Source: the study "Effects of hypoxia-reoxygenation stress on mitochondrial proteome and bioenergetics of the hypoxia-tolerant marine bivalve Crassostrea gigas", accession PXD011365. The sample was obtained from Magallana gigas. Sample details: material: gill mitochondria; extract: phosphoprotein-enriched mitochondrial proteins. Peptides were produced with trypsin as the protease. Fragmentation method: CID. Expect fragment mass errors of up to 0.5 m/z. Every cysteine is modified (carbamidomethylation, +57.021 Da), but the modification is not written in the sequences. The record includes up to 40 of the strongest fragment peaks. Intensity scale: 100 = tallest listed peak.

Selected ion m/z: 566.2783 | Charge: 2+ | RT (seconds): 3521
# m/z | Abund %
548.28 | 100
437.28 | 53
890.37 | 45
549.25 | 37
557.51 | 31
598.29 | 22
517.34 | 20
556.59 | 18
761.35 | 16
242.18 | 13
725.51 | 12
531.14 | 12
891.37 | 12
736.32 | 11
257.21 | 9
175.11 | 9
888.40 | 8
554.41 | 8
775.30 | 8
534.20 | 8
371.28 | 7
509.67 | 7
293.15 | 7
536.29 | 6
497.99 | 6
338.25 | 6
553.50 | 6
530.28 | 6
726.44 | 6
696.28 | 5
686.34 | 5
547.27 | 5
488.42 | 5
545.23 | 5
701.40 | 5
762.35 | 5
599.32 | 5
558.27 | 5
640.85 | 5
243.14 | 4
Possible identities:
* LQEYPYYR, probability 99%
Formula: C54H74N12O15
Theoretical neutral mass: 1130.5397 Da
Precursor error: +2.1 ppm
Share of listed intensity explained: 36%
Bonds covered: 6 of 7
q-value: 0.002
Precursor neutral mass: 1130.542 Da
Peak annotations: y1 (175.11), y2 (338.25), y4 (598.29), y5 (761.35), y6 (890.37), y7^2 (509.67), b2 (242.18), b3 (371.28), b4 (534.20), b4-17 (517.34), p-18^2 (557.51), y4 isotope (599.32), y5 isotope (762.35), y6 isotope (891.37)